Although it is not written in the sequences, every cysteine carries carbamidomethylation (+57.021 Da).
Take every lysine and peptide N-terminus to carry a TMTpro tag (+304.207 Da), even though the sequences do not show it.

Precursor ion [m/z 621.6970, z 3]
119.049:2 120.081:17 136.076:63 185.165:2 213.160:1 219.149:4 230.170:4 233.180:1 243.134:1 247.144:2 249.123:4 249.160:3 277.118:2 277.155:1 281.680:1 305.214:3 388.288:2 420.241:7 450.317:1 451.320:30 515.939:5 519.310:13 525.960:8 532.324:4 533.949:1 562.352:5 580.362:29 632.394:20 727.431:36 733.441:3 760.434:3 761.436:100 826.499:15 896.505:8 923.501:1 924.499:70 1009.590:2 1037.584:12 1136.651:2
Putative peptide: DVLEYIVFEK
Reliability: 0.99
Modifications: only the fixed ones; Monoisotopic mass: 1862.0686 Da; Precursor mass error: +0.3 ppm; Matched intensity: 93%; Cleavages seen: 9 of 9; Organism: Python bivittatus; Observed mass: 1862.069 Da
Peak labels: 451.320 y1, 580.362 y2, 727.431 y3, 826.499 y4, 420.241 b1, 519.310 b2, 632.394 b3, 761.436 b4, 924.499 b5, 1037.584 b6, 1136.651 b7, 562.352 y2-H2O, 281.680 y2-H2O^2+, 733.441 a4, 896.505 a5, 1009.590 a6, 185.165 internal-VL-CO, 213.160 internal-VL, 219.149 internal-VF-CO, 243.134 internal-LE, 247.144 internal-VF, 249.123 internal-FE-CO, 249.160 internal-YI-CO, 277.118 internal-FE, 277.155 internal-YI, 120.081 immonium F, 136.076 immonium Y, 305.214 intact tag

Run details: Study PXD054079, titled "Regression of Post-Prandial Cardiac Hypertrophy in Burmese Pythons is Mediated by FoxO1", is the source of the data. The sample under study is from Python bivittatus. Experimental condition: material: heart ventricle tissue; mixed: pooled feeding timepoints (TMT multiplex). Peptides were produced with trypsin as the protease. The mass spectrometer used for acquisition was Q Exactive HF-X. Where isotope peaks gave a fragment's charge, it was converted to its singly charged m/z.